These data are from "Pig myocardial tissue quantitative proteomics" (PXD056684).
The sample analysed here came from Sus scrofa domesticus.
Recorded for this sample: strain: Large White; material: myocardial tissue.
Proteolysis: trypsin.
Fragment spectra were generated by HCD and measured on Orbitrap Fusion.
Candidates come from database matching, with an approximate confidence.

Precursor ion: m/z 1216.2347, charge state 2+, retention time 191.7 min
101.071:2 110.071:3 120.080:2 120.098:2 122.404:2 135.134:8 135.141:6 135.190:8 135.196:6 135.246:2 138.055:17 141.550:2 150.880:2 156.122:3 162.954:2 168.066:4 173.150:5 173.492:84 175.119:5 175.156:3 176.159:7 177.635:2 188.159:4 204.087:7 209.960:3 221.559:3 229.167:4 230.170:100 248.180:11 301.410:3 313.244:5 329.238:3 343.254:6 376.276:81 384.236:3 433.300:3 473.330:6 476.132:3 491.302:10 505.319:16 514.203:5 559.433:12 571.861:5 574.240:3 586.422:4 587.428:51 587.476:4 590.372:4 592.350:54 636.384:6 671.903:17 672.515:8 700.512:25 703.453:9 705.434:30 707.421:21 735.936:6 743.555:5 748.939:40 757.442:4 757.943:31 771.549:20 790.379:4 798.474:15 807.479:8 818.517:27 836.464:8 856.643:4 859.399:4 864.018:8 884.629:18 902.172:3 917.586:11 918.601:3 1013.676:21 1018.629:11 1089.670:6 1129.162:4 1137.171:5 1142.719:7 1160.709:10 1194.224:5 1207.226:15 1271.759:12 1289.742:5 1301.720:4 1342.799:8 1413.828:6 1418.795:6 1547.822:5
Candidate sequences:
  [TMT6plex]-K[TMT6plex]LALEEEAATVLISEK[TMT6plex] (confidence 99%)
PTMs: a TMT 6/10/11-plex tag on the N-terminus, a TMT 6/10/11-plex tag on K1 and a TMT 6/10/11-plex tag on K16; Elemental formula: C101[13C]12H194N21[15N]3O33; Mass error: -0.2 ppm; Cleavages seen: 15 of 15; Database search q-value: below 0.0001; Stretches of unproven order: none
Fragment assignments:
- cleaved tag, 230.17
- y1, 376.28
- y2, 505.32
- a1, 559.43
- b1, 587.43
- y3, 592.35
- b8++, 671.90
- a2, 672.52
- b2, 700.51
- y4, 705.43
- b9++, 707.42
- a3, 743.56
- b10-H2O++, 748.94
- b10++, 757.94
- b3, 771.55
- b11-H2O++, 798.47
- b11++, 807.48
- y5, 818.52
- a4, 856.64
- b12++, 864.02
- b4, 884.63
- y6, 917.59
- b5, 1013.68
- y7, 1018.63
- y8, 1089.67
- b6, 1142.72
- y9, 1160.71
- prec-H2O++, 1207.23
- b7, 1271.76
- y10, 1289.74
- b8, 1342.80
- b9, 1413.83
- y11, 1418.80
- y12, 1547.82